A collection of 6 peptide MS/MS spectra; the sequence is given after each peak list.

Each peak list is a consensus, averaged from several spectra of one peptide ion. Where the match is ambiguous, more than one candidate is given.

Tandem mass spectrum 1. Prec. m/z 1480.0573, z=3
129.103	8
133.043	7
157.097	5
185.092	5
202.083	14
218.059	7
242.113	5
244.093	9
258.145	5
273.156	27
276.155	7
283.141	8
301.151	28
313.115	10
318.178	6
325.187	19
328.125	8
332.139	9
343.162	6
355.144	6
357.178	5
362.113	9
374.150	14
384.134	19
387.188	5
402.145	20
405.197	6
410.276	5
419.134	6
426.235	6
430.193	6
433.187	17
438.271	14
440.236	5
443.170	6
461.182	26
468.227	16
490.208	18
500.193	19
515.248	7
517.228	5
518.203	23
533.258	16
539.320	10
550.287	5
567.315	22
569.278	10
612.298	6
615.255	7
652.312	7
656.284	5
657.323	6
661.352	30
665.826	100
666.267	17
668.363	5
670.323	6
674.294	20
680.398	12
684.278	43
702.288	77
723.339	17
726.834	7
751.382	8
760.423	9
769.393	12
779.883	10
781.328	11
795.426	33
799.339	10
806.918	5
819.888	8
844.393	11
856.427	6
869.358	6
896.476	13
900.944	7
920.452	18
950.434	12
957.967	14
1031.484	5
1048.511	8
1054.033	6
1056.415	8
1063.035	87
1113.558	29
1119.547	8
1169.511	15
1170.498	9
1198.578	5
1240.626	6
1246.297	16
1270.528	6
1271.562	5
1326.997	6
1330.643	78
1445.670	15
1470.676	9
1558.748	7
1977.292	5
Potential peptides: {"SGGVC[Carbamidomethyl]GPSPPC[Carbamidomethyl]ITTVSVNESLLTPLNLEIDPNAQC[Carbamidomethyl]VKQEEK": "99%"}
Theoretical neutral mass: 4437.1502 Da
Intensity explained: 78%
Residues the ladder does not order: S1-G3, P10-C11, T13-V15, S16-L22, P24-L25, L27-E28, P31-N32, E40-K41
Marked peaks:
  665.826 y11^2
  1063.035 y18^2
  1330.643 y11
  702.288 b8
  684.278 b8-H2O
  661.352 y5
  1113.558 y19^2
  301.151 b4
  273.156 a4
  461.182 b5
  518.203 b6
  567.315 int(PLNLE)
  674.294 a8
  402.145 int(C[Carbamidomethyl]GPS)
  500.193 b6-H2O
  325.187 int(PLN)
  920.452 y7
  490.208 a6
  433.187 a5
  723.339 y12^2
  533.258 y4
  468.227 int(PPC[Carbamidomethyl]I)
  1445.670 y12
  1169.511 b12
  957.967 y16^2
  438.271 int(PLNL)
  202.083 b3
  374.150 int(GGVC[Carbamidomethyl])
  680.398 int(PLNLEI)
  781.328 b9-H2O
  779.883 y13^2
  569.278 int(PPC[Carbamidomethyl]IT)
  799.339 b9
  244.093 int(NE)
  760.423 y6
  1170.498 b12+i
  1470.676 b15
  1048.511 y8
  1056.415 b11
  129.103 y1-H2O
  283.141 b4-H2O
  1119.547 y9
  276.155 y2
  652.312 int(PSPPC[Carbamidomethyl]I)
  133.043 Imm-C(cam)
  615.255 b7
  900.944 y15^2
  1558.748 y13
  515.248 y4-H2O
  218.059 int(C[Carbamidomethyl]G)
  405.197 y3
  1054.033 y18-H2O^2
  355.144 int(PPC[Carbamidomethyl])
  670.323 int(PPC[Carbamidomethyl]ITT)
  343.162 int(VNE)
  430.193 int(SVNE)
  426.235 int(TPLN)
  443.170 b5-H2O
  258.145 y2-H2O
  387.188 y3-H2O
  1031.484 y8-NH3
  185.092 int(PS)
  242.113 int(GPS)
  157.097 int(GV)
  357.178 int(NLE)

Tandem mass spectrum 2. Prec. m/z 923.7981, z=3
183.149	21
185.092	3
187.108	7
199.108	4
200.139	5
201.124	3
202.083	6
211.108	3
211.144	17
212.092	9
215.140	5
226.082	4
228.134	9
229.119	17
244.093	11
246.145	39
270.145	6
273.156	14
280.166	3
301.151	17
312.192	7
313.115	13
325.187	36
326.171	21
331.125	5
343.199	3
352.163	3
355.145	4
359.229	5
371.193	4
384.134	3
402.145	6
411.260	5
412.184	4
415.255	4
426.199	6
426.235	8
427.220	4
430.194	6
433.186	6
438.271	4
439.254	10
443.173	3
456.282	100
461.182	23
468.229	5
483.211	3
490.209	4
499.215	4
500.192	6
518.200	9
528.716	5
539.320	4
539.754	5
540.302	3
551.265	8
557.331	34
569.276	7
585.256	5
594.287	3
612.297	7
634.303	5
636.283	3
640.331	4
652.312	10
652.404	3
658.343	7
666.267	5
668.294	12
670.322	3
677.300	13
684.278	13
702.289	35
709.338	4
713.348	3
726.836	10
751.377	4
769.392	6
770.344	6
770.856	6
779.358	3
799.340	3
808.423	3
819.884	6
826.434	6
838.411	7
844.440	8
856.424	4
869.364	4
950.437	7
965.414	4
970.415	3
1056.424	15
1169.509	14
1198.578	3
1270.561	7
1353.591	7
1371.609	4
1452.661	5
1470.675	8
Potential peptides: {"SGGVC[Carbamidomethyl]GPSPPC[Carbamidomethyl]ITTVSVNESLLTPLNL": "99%"}
Theoretical neutral mass: 2768.3725 Da
Intensity explained: 70%
Residues the ladder does not order: S1-G3, P7-S8, P10-C11, S16-L22, N26-L27
Marked peaks:
  456.282 y4
  246.145 y2
  325.187 int(PLN)
  702.289 b8
  557.331 y5
  461.182 b5
  183.149 int(PL-CO)
  301.151 b4
  229.119 y2-NH3
  211.144 int(PL)
  1056.424 b11
  1169.509 b12
  273.156 a4
  684.278 b8-H2O
  313.115 int(NES-H2O)
  244.093 int(NE)
  652.312 int(PSPPC[Carbamidomethyl]I)
  439.254 y4-NH3
  228.134 y2-H2O
  518.200 b6
  426.235 int(TPLN)
  1470.675 b15
  187.108 int(VS)
  1270.561 b13
  1353.591 b14-H2O
  312.192 int(LTP)
  569.276 int(PPC[Carbamidomethyl]IT)
  202.083 b3
  500.192 b6-H2O
  402.145 int(C[Carbamidomethyl]GPS)
  430.194 int(SVNE)
  433.186 a5
  215.140 int(IT)
  359.229 y3
  331.125 int(NES)
  468.229 int(PPC[Carbamidomethyl]I)
  1452.661 b15-H2O
  415.255 int(ITTV)
  438.271 y4-H2O
  490.209 a6
  355.145 int(PPC[Carbamidomethyl])
  199.108 int(TP)
  1371.609 b14
  226.082 int(NE-H2O)
  539.320 y5-H2O
  799.340 b9
  185.092 int(PS)
  652.404 y6-H2O
  670.322 int(PPC[Carbamidomethyl]ITT)
  201.124 int(TV)
  443.173 b5-H2O
  540.302 y5-NH3

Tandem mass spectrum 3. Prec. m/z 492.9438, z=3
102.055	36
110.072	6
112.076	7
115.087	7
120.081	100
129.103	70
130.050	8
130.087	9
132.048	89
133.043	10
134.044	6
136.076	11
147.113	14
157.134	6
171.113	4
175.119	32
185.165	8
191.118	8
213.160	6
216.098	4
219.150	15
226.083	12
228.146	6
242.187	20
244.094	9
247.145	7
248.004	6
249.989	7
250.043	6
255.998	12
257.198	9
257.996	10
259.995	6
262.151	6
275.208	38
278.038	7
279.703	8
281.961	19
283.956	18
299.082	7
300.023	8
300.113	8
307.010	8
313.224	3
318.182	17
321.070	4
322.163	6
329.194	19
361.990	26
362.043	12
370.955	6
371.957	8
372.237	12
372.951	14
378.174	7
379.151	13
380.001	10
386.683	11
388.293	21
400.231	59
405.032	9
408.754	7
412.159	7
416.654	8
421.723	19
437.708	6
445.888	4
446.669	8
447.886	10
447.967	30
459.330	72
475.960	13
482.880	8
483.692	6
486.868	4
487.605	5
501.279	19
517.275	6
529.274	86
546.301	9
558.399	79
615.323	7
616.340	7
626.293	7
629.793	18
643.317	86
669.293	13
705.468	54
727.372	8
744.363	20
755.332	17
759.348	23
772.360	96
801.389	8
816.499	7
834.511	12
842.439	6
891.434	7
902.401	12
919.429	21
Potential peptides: {"RTAAENEFVALKK": "99%"}
Theoretical neutral mass: 1475.8096 Da
Intensity explained: 63%
Residues the ladder does not order: R1-A3
Marked peaks:
  120.081 Imm-F
  772.360 b7
  529.274 b5
  643.317 b6
  558.399 y5
  459.330 y4
  129.103 y1-H2O
  400.231 b4
  705.468 y6
  275.208 y2
  102.055 Imm-E
  388.293 y3
  919.429 b8
  242.187 int(LK)
  744.363 a7
  329.194 b3
  501.279 a5
  755.332 b7-NH3
  318.182 int(FVA)
  219.150 int(FV-CO)
  147.113 y1
  372.237 a4
  834.511 y7
  902.401 b8-NH3
  226.083 int(EN-H2O)
  386.683 b7^2
  257.198 y2-H2O
  130.087 y1-NH3
  244.094 int(EN)
  279.703 y5^2
  615.323 a6
  378.174 b7-NH3^2
  891.434 a8
  247.145 int(FV)
  816.499 y7-H2O
  626.293 b6-NH3
  408.754 y7-H2O^2
  322.163 b6^2
  216.098 int(EN-CO)
  171.113 int(VA)
  313.224 int(ALK)

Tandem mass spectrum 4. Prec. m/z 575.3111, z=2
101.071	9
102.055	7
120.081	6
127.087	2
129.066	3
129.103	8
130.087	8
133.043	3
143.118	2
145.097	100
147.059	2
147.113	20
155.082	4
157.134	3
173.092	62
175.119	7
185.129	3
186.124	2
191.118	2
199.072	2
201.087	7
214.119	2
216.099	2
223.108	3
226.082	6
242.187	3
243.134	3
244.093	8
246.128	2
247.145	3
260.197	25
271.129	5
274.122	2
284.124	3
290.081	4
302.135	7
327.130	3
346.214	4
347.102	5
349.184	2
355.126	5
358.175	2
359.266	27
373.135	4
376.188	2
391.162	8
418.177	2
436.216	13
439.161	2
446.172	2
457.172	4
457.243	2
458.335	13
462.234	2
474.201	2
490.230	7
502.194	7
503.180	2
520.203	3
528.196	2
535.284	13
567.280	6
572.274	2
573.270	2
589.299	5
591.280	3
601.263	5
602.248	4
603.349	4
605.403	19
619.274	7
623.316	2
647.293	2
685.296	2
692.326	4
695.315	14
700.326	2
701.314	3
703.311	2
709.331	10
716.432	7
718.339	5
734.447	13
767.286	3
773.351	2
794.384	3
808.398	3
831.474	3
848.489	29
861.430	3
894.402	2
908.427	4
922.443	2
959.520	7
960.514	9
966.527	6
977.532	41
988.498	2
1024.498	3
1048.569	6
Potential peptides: {"TAENEFVVLK": "99%"}
Theoretical neutral mass: 1148.6077 Da
Intensity explained: 67%
Residues the ladder does not order: none
Marked peaks:
  145.097 a2
  173.092 b2
  977.532 y8
  848.489 y7
  359.266 y3
  260.197 y2
  147.113 y1
  605.403 y5
  458.335 y4
  734.447 y6
  960.514 y8-NH3
  391.162 int(NEF)
  244.093 int(EN)
  129.103 y1-H2O
  130.087 y1-NH3
  302.135 b3
  201.087 int(AE)
  490.230 int(NEFV)
  102.055 Imm-E
  959.520 y8-H2O
  716.432 y6-H2O
  1048.569 y9
  120.081 Imm-F
  226.082 int(EN-H2O)
  355.126 int(ENE-H2O)
  373.135 int(ENE)
  346.214 int(FVV)
  155.082 b2-H2O
  284.124 b3-H2O
  242.187 y2-H2O
  520.203 int(ENEF)
  247.145 int(FV)
  528.196 b5-NH3
  216.099 int(EN-CO)
  358.175 int(EFV-H2O)
  773.351 b7-H2O
  376.188 int(EFV)

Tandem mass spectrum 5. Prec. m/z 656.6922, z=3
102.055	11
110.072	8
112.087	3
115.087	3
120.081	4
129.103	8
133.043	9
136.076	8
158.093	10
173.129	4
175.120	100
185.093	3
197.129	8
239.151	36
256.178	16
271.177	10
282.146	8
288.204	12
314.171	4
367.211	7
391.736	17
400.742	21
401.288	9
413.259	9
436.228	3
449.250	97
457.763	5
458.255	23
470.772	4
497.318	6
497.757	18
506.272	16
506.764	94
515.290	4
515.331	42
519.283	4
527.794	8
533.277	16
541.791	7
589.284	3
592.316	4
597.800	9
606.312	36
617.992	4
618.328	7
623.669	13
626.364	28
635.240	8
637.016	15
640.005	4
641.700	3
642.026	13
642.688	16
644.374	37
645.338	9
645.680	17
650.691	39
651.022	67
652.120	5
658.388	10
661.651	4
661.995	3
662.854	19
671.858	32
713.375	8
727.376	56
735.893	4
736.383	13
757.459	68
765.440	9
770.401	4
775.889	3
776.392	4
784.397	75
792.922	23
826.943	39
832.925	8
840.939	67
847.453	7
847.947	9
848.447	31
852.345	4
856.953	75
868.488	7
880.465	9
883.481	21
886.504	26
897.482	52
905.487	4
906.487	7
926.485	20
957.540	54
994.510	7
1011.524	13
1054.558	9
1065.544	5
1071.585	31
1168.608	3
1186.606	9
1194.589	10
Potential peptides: {"VRQLERDNAELENLIR": "99%"}
Theoretical neutral mass: 1967.0548 Da
Intensity explained: 72%
Residues the ladder does not order: none
Marked peaks:
  175.120 y1
  449.250 b7^2
  784.397 b13^2
  856.953 y14^2
  757.459 y6
  651.022 prec-NH3^3
  840.939 b14^2
  727.376 b12^2
  957.540 y8
  515.331 y4
  650.691 prec-H2O^3
  644.374 y5
  606.312 b10^2
  239.151 b2-NH3
  671.858 y11^2
  1071.585 y9
  848.447 y14-NH3^2
  626.364 b5
  886.504 y7
  792.922 y13^2
  926.485 y15-NH3^2
  662.854 b11^2
  497.757 b8-NH3^2
  391.736 b6^2
  533.277 b9-NH3^2
  506.272 b8^2
  256.178 b2
  623.669 y15^3
  736.383 y12^2
  288.204 y2
  102.055 Imm-E
  271.177 y2-NH3
  1194.589 b10-NH3
  158.093 y1-NH3
  880.465 b7-NH3
  597.800 b10-NH3^2
  1054.558 y9-NH3
  847.947 y14-H2O^2
  765.440 b6-NH3
  401.288 y3
  1186.606 y10
  994.510 b8-NH3
  367.211 b3-NH3
  541.791 b9^2
  868.488 y7-H2O
  497.318 b4
  1065.544 b9-NH3
  314.171 int(AEL)
  120.081 b2-NH3^2
  776.392 b13-NH3^2+i
  775.889 b13-NH3^2
  1168.608 y10-H2O
  112.087 Imm-R-NH3

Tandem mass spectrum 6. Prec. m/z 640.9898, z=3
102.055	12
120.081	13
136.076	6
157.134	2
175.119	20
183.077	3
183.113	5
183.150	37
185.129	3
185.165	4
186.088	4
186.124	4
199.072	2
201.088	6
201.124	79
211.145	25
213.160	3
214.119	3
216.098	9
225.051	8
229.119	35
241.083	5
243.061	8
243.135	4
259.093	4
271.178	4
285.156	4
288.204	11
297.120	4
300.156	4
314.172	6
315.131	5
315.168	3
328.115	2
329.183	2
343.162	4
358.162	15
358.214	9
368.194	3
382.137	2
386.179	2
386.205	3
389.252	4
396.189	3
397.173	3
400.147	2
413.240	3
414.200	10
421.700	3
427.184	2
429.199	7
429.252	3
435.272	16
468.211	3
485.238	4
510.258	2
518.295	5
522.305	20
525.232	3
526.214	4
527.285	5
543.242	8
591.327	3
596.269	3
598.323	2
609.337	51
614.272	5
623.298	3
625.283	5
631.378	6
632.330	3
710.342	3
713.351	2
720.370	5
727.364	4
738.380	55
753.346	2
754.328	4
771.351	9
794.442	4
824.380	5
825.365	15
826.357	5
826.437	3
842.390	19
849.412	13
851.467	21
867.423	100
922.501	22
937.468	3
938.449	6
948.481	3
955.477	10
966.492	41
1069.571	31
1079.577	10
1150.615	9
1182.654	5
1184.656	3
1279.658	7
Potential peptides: {"DLEANVEALVEESSFLR": "99%"}
Theoretical neutral mass: 1919.9476 Da
Intensity explained: 71%
Residues the ladder does not order: D1-L2
Marked peaks:
  867.423 y7
  201.124 a2
  738.380 y6
  609.337 y5
  966.492 y8
  229.119 b2
  175.119 y1
  522.305 y4
  842.390 b8
  435.272 y3
  825.365 b8-NH3
  358.162 b3
  849.412 y7-H2O
  120.081 Imm-F
  102.055 Imm-E
  288.204 y2
  414.200 int(EANV)
  1079.577 y9
  955.477 b9
  771.351 b7
  1150.615 y10
  543.242 b5
  429.199 b4
  1279.658 y11
  938.449 b9-NH3
  314.172 int(LEA)
  201.088 int(EA)
  241.083 int(EE-H2O)
  824.380 b8-H2O
  826.357 b8-NH3+i
  720.370 y6-H2O
  315.131 int(EAN)
  625.283 b6-NH3
  754.328 b7-NH3
  259.093 int(EE)
  186.124 int(NV-CO)
  185.165 int(LV-CO)
  271.178 y2-NH3
  297.120 int(EAN-H2O)
  186.088 int(AN)
  300.156 int(VEA)
  243.135 int(LE)
  526.214 b5-NH3
  285.156 int(ANV)
  343.162 int(NVE)
  413.240 int(VEAL)
  214.119 int(NV)
  591.327 y5-H2O
  185.129 int(AL)
  948.481 y8-H2O
  937.468 b9-H2O
  183.077 int(EA-H2O)
  525.232 b5-H2O
  213.160 int(LV)
  157.134 int(AL-CO)
  753.346 b7-H2O

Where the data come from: Organism: Homo sapiens. Ions fragmented via HCD.